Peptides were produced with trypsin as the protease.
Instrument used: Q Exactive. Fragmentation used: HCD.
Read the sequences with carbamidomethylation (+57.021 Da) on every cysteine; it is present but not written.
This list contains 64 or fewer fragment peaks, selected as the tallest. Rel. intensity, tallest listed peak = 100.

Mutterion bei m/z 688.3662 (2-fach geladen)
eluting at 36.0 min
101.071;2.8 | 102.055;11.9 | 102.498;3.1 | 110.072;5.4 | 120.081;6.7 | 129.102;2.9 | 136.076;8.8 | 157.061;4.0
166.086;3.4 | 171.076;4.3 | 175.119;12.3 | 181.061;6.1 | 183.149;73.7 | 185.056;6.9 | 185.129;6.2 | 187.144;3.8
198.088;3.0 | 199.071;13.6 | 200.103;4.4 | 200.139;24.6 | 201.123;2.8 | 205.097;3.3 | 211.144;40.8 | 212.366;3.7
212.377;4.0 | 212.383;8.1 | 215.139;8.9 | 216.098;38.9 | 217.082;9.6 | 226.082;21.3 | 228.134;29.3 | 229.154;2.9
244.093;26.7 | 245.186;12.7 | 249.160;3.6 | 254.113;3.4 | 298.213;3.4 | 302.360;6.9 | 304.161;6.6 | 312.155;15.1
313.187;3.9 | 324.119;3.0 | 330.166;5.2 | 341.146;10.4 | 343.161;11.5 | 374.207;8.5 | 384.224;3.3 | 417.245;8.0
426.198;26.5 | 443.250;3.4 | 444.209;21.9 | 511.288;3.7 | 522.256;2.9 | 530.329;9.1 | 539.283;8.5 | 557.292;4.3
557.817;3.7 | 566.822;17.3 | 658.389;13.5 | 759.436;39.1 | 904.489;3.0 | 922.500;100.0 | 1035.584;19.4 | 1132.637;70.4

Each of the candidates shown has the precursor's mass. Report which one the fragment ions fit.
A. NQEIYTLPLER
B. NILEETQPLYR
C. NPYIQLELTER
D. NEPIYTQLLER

D. b and y ions matched: 3 for A, 2 for B, 2 for C and 12 for D.

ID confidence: almost certain
Annotated peaks:
  101.071 imm Q
  102.055 imm E
  136.076 imm Y
  175.119 y1+
  183.149 internal-PI-CO
  211.144 internal-PI
  216.098 a2+
  226.082 b2-H2O+
  244.093 b2+
  304.161 y2+
  324.119 b3-NH3+
  341.146 b3+
  374.207 internal-PIY
  417.245 y3+
  530.329 y4+
  557.817 y9-H2O++
  566.822 y9++
  658.389 y5+
  759.436 y6+
  904.489 y7-H2O+
  922.500 y7+
  1035.584 y8+
  1132.637 y9+